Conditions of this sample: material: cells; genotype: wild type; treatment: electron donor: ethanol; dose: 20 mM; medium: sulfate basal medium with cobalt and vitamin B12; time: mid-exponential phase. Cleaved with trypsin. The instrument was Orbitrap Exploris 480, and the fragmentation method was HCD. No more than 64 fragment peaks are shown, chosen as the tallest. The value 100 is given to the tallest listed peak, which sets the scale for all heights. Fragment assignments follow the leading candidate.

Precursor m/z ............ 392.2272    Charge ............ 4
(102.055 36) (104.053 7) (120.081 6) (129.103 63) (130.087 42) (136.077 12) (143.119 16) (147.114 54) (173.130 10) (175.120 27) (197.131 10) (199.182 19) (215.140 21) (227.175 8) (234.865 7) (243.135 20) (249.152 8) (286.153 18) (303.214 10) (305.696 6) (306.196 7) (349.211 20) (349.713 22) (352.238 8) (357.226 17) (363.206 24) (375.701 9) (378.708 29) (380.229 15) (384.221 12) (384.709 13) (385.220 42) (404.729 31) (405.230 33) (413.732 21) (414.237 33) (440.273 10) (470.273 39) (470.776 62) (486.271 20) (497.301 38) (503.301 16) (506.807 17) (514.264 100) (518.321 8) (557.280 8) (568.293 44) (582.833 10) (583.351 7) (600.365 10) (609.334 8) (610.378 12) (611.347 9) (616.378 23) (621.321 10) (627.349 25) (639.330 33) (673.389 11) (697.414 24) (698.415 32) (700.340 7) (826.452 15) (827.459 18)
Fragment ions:
175.120,y1
303.214,y2
440.273,y3
497.301,y4
249.152,y4²⁺
610.378,y5
305.696,y5²⁺
697.414,y6
349.211,y6²⁺
826.452,y7
413.732,y7²⁺
470.273,y8²⁺
286.153,b2
385.220,b3
514.264,b4
627.349,b5
404.729,y7-H2O²⁺
582.833,y10-NH3²⁺
609.334,b5-H2O
357.226,a3
486.271,a4
102.055,immonium E
Top hit: REVEILESLGHKR
Match probability: 0.99
PTMs: none; Molecular formula: C67H116N22O21; Monoisotopic mass: 1564.8685 Da; Precursor mass error: +7.1 ppm; Bonds covered: 11 of 12; Neutral mass: 1564.880 Da